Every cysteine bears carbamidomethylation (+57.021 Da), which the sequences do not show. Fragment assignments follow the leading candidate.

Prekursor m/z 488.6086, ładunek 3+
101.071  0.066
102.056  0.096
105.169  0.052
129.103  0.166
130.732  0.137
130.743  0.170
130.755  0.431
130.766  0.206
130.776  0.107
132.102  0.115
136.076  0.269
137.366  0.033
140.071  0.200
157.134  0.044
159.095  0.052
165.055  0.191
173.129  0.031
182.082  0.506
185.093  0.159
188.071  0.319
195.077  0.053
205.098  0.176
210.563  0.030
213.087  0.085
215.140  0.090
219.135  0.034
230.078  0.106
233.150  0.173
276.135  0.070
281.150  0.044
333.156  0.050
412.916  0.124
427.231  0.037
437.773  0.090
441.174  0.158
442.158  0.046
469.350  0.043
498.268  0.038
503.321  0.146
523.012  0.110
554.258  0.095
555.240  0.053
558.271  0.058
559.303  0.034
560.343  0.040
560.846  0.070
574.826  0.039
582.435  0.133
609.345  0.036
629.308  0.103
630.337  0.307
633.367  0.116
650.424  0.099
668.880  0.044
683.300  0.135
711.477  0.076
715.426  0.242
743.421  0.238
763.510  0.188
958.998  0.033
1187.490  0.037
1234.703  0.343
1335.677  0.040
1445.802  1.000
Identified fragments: 182.082 is y1 +Y | 281.150 is y2 +V | 650.424 is y5 +KKL | 763.510 is y6 +L | 503.321 is y8 2+ +LE | 560.343 is y9 2+ +N | 1234.703 is y10 +D | 437.773 is y7-H2O 2+ | 609.345 is y10-NH3 2+ | 213.087 is b2-NH3 | 441.174 is b4-H2O | 442.158 is b4-NH3 | 554.258 is b5-H2O | 555.240 is b5-NH3 | 683.300 is b6-H2O | 101.071 is a1 | 469.350 is internal KKLV | 102.056 is E immonium | 136.076 is Y immonium
Best hit: QTDNLELKKLVY
Match probability: 0.99
Modifications: none
Error: +0.6 ppm
Cleavages seen: 7 of 11

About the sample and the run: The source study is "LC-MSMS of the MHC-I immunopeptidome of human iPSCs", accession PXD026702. Organism of origin: Homo sapiens. There was no protease digestion in this experiment. Which instrument? Q Exactive HF.